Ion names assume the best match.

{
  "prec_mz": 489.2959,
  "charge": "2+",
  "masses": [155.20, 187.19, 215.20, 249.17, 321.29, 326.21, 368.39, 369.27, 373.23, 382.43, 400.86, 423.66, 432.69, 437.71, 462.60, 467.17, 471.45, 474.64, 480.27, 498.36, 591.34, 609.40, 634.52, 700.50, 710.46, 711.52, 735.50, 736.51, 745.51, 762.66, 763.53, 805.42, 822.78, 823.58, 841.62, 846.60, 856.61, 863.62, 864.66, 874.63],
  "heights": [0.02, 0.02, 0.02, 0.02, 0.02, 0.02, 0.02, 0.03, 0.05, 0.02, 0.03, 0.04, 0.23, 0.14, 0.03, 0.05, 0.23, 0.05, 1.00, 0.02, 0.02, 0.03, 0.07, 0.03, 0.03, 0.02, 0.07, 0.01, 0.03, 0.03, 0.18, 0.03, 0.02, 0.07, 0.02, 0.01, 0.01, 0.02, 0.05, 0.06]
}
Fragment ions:
ion	m/z
y1	155.20
y3	369.27
y4	498.36
y5	634.52
y6	763.53
y6++	382.43
y7	864.66
y7++	432.69
b2	215.20
b5	609.40
b6	710.46
b7	823.58
y6-H2O	745.51
y7-H2O	846.60
b3-H2O	326.21
a2	187.19
Interpretation: LTEK(+8)ETLK(+8) (confidence 99%)
Mods: a heavy SILAC label on K4 and a heavy SILAC label on K8
Molecular formula: C30[13C]12H76N6[15N]4O15
Monoisotopic mass: 976.5776 Da
Error: -0.3 ppm
From protein: N5-carboxyaminoimidazole ribonucleotide synthase (purK, Q99V32)
Organism: Staphylococcus aureus
Observed mass: 976.577 Da
Residues whose order the peaks leave open: none

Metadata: This sample is of Staphylococcus aureus subsp. aureus str. Newman origin. Experimental condition: strain: Newman; material: cells; medium: chemically defined medium without methionine; treatment: methionine addition after methionine deprivation; dose: 10 mM methionine. Digestion: trypsin. Fragments were measured at unit resolution, so match them within 0.5 m/z.